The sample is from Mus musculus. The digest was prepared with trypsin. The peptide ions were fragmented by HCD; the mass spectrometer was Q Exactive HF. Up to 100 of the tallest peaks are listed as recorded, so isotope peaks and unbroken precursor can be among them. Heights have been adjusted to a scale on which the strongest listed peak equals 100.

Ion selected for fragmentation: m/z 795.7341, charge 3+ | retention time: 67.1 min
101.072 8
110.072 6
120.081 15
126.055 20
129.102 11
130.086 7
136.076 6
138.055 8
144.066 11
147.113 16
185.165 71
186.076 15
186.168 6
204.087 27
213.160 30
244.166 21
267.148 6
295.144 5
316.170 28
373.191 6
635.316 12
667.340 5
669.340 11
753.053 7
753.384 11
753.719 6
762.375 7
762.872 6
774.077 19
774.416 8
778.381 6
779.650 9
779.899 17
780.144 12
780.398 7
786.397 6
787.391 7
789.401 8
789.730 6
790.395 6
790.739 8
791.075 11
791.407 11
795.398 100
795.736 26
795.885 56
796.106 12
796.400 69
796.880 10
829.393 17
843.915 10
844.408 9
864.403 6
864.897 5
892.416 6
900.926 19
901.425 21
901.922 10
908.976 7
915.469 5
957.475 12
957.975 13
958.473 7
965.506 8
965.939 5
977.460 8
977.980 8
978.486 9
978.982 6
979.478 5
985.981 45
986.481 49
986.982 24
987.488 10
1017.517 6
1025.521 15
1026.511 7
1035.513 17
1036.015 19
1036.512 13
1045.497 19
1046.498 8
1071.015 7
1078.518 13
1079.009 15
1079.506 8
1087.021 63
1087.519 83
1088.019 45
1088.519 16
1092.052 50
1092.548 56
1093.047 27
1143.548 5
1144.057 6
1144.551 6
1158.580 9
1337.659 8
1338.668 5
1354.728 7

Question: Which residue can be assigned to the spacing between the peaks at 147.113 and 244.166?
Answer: The spacing of 97.053 matches proline (P), whose residue mass is 97.053.

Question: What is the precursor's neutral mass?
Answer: A neutral mass of 2384.180 Da follows from (m/z − 1.00728) × 3.

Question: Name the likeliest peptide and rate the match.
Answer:
#1 VICVGLNYADHCQEQNVRVPK (99%)

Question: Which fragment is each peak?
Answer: 101.072: imm. Q | 110.072: imm. H | 129.102: y1-H2O | 130.086: y1-NH3 | 136.076: imm. Y | 147.113: y1 | 185.165: a2 | 186.168: a2 iso1 | 213.160: b2 | 244.166: y2 | 316.170: b3 | 373.191: int(ICVG) | 669.340: y11(2+) | 762.375: y13(2+) | 762.872: y13(2+) iso1 | 795.736: p(3+) | 843.915: y14(2+) | 892.416: y15-NH3(2+) | 900.926: y15(2+) | 901.425: y15(2+) iso1 | 901.922: y15(2+) iso2 | 915.469: b9-H2O | 957.475: y16(2+) | 957.975: y16(2+) iso1 | 958.473: y16(2+) iso2 | 977.460: y17-NH3(2+) | 985.981: y17(2+) | 986.481: y17(2+) iso1 | 986.982: y17(2+) iso2 | 987.488: y17(2+) iso3 | 1026.511: y18-H2O(2+) | 1035.513: y18(2+) | 1036.015: y18(2+) iso1 | 1036.512: y18(2+) iso2 | 1078.518: y19-NH3(2+) | 1087.021: y19(2+) | 1087.519: y19(2+) iso1 | 1088.019: y19(2+) iso2 | 1088.519: y19(2+) iso3 | 1143.548: y20(2+) | 1144.057: y20(2+) iso1 | 1144.551: y20(2+) iso2 | 1337.659: y11 | 1338.668: y11 iso1

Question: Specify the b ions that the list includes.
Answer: b2 and b3.

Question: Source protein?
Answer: Oxaloacetate tautomerase Fahd2a, mitochondrial (Fahd2a, Q3TC72), residues 108 to 128.

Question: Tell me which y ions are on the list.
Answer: y1, y2, y11, y13, y14, y15, y16, y17, y18, y19 and y20.